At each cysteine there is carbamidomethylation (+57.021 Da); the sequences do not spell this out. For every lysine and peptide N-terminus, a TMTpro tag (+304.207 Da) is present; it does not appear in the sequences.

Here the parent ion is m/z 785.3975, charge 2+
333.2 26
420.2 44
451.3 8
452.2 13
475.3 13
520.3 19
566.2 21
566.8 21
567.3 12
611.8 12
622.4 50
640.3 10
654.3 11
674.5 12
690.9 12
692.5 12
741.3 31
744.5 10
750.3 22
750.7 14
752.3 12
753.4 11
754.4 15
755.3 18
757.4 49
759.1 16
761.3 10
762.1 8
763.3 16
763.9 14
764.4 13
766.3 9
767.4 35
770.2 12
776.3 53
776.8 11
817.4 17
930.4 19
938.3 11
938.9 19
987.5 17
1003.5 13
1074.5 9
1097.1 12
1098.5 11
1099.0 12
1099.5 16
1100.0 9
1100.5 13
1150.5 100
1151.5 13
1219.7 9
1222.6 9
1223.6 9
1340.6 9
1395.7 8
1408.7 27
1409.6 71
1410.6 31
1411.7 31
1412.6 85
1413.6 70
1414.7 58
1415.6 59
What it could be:
1. DFSYLGSYGTR | 99%
Mods: only the fixed ones
Formula: C65[13C]7H105N15[15N]2O22
Theoretical neutral mass: 1568.7796 Da
Precursor mass error: +0.6 ppm
Matched intensity: 27%
Cleavages seen: 9 of 10
Precursor neutral mass: 1568.780 Da
Peaks accounted for:
333.2	y3
420.2	b1
566.2	y5-NH3
567.3	b2
640.3	y6
654.3	b3
753.4	y7
776.3	p-H2O^2
817.4	b4
930.4	b5
987.5	b6
1003.5	y9
1074.5	b7
1150.5	y10
1151.5	y10 iso1
1219.7	b8-H2O
1395.7	b10

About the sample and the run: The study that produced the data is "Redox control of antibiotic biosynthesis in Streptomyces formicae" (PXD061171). The biological material was derived from Streptomyces formicae. The sample: material: whole-cell biomass; medium: SFM agar; time: 5 days growth. Enzyme used for proteolysis: trypsin. How were the spectra acquired? On Orbitrap Eclipse, using CID. Fragment masses are of low resolution, good to about 0.5 m/z.